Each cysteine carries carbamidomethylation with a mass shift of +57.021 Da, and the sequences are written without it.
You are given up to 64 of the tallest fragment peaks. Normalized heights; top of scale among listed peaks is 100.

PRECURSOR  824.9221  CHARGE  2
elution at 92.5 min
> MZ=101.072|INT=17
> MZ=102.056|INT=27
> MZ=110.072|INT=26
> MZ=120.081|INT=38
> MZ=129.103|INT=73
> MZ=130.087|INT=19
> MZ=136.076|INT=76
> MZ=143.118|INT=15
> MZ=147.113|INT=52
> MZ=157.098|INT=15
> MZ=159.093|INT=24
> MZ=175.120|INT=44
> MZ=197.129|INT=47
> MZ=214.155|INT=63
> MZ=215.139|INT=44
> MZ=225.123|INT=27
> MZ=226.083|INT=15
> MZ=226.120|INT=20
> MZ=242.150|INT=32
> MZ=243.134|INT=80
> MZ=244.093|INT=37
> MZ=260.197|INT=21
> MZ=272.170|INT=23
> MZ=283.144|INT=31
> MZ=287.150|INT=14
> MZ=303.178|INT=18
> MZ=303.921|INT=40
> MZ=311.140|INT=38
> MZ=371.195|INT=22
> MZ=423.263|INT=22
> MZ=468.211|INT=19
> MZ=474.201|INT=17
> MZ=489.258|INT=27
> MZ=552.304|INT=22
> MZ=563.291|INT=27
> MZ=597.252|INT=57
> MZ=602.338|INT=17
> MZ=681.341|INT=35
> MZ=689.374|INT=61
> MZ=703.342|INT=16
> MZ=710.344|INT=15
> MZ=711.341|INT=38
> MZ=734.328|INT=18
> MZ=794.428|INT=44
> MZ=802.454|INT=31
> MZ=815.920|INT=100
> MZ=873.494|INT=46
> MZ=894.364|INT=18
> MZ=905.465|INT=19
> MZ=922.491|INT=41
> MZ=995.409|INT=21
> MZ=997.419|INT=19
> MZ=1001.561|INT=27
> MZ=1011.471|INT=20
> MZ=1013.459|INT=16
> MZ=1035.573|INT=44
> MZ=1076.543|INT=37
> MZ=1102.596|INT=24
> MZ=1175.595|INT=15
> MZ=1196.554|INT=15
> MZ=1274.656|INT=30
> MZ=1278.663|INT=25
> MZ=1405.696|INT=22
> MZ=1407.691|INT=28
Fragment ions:
815.92	prec-H2O++
136.08	immonium Y
129.10	y1-H2O
214.16	a2
597.25	b5-NH3
147.11	y1
794.43	y6
1035.57	y8
922.49	y7
681.34	y5
242.15	b2
1407.69	y11
225.12	b2-NH3
102.06	immonium E
1278.66	y10
423.26	y3
552.30	y4
371.20	b3
260.20	y2
468.21	b4-NH3
905.47	y7-NH3
130.09	y1-NH3
101.07	a1
710.34	b6-NH3
What it could be:
* QLENELQLEEYLK (90%)
Modifications: none | Molecular formula: C73H117N17O26 | Monoisotopic mass: 1647.8356 Da | Share of listed intensity explained: 44% | Source protein: Dystrobrevin alpha (Dtna, Q9D2N4) | Protein's organism: Mus musculus

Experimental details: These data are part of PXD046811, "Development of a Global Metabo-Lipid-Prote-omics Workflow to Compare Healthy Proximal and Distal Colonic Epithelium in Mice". The sample was obtained from Mus musculus. Experimental condition: genotype: wild type; health: healthy. Protease: trypsin. MS/MS on Q Exactive HF-X, fragmentation by HCD.